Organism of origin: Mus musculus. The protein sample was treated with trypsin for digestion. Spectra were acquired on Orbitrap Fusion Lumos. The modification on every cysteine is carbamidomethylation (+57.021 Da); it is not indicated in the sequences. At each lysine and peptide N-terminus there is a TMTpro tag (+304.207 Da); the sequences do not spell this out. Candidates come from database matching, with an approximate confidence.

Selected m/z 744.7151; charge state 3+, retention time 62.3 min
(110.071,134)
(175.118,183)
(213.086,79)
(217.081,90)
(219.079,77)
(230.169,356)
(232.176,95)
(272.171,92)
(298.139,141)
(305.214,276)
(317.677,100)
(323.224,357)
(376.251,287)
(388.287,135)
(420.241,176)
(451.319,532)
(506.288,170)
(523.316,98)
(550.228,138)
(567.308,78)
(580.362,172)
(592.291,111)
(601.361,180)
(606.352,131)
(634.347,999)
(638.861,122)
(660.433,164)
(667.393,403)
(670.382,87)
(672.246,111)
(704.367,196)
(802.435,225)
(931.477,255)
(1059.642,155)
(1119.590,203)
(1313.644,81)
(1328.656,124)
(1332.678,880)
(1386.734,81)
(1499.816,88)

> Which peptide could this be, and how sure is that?
SNQPAETDSMSLSEK
Reliability: secure, 99%
Runners-up: none

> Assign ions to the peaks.
int. PAE at 298.139, cleaved tag at 305.214, y1 at 451.319, b2 at 506.288, y2 at 580.362, y8-NH3²⁺ at 592.291, a3 at 606.352, b3 at 634.347, y3 at 667.393, b5 at 802.435, b6 at 931.477

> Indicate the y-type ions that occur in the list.
y1, y2 and y3.

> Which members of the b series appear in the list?
b2, b3, b5 and b6.